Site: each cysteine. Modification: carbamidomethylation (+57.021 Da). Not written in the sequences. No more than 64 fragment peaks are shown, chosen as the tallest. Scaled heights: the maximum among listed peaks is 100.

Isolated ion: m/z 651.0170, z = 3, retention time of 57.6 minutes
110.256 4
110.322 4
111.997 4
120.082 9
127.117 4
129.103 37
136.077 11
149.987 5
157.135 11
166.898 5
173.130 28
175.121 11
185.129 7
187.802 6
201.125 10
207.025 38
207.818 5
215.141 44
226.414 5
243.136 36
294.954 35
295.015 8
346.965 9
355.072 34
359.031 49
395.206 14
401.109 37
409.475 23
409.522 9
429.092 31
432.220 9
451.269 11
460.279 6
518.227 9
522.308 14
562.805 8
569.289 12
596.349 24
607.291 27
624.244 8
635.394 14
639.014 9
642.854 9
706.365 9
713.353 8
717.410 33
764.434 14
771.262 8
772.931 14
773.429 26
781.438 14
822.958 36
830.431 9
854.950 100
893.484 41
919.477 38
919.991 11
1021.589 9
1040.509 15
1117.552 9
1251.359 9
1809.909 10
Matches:
#1 LEM[Oxidation]QIEGLKEELAYLR (confident)
Calculated monoisotopic mass: 1950.0132 Da; Error: +8.2 ppm; Precursor neutral mass: 1950.029 Da; Order not shown by the fragments: I5-E6, G7-L8, Y14-L15
Labelled peaks:
y14++ 854.950
a2+ 215.141
y7+ 893.484
y15++ 919.477
b2+ 243.136
y14-CH4SO++ 822.958
y12++ 717.410
y10++ 596.349
y13++ 781.438
y13-NH3++ 772.931
y4+ 522.308
y5+ 635.394
y6+ 764.434
immonium Y 136.077
y1+ 175.121
y3+ 451.269
b12-H2O++ 706.365
b4+ 518.227
y8+ 1021.589

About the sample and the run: The biological material was derived from Homo sapiens. The fragmentation method was HCD.